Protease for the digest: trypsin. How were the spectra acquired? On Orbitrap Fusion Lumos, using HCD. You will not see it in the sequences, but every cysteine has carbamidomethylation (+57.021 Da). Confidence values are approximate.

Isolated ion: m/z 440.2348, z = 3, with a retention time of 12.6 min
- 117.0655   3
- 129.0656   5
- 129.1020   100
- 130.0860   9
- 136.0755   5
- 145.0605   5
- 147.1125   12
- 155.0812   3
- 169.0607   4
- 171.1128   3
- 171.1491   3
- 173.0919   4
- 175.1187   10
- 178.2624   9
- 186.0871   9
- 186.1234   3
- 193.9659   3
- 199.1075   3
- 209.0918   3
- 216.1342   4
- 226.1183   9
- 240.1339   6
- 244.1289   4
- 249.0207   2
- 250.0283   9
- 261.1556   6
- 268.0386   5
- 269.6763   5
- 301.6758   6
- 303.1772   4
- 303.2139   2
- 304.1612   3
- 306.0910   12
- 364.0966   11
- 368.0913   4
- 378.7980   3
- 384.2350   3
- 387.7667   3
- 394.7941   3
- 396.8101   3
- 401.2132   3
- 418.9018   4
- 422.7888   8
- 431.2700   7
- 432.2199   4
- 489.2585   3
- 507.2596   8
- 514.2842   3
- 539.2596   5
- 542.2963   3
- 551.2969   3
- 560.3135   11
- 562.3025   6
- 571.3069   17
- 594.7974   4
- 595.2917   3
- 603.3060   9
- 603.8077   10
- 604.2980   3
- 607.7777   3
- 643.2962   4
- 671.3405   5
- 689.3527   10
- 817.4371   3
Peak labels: y1-H2O at 129.10, y1-NH3 at 130.09, y1 at 147.11, y2 at 303.21, b3 at 384.24, precursor-CH4SO^3+ at 418.90, y3 at 431.27, y4 at 560.31, y9-CH4SO^2+ at 571.31, y9-NH3^2+ at 594.80, y9^2+ at 603.31, y9^2+ iso1 at 603.81, y5-H2O at 671.34, y5 at 689.35
ID: INRM(+15.99)VEEQRK
Assignment confidence: almost certain, 99%
Cleavages seen: 7 of 9 | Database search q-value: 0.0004 | Observed mass: 1317.683 Da